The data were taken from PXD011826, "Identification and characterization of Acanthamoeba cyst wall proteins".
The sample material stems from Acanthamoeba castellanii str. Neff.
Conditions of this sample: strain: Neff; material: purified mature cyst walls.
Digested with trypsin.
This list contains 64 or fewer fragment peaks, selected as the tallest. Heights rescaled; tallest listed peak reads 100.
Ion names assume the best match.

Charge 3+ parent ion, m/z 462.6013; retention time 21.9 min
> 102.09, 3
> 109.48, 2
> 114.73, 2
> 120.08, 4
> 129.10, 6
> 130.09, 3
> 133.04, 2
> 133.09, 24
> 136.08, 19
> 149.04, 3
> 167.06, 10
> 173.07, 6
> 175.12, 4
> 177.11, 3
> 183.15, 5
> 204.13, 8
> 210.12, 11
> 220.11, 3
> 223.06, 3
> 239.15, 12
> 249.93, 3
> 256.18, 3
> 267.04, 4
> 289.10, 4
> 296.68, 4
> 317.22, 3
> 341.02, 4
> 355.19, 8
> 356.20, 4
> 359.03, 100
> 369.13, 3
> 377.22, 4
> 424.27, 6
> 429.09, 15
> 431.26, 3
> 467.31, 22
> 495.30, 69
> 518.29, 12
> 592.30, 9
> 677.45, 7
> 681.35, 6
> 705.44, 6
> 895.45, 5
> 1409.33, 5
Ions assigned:
m/z 495.30: b5
m/z 467.31: a5
m/z 136.08: Y immonium
m/z 239.15: b2-NH3
m/z 518.29: y5
m/z 204.13: y2
m/z 677.45: a7
m/z 705.44: b7
m/z 129.10: y1-H2O
m/z 681.35: y6
m/z 424.27: b4
m/z 296.68: b6^2+
m/z 120.08: b2-NH3^2+
m/z 256.18: b2
m/z 317.22: y3
m/z 431.26: y4
m/z 130.09: y1-NH3
Peptide call: VRPAAPLYSNLGK
Confidence in the match: very high
Competing matches: none close
Modifications: none; Formula: C63H104N18O17; Share of listed intensity explained: 44%; Cleavages seen: 9 of 12; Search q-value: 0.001; Protein match: Eukaryotic porin protein (ACA1_105930, L8GMR7); Protein's organism: Acanthamoeba castellanii; Observed mass: 1384.782 Da; Termini: one end was not made by the enzyme; Order taken from the database: V1-R2, P3-A4, G12-K13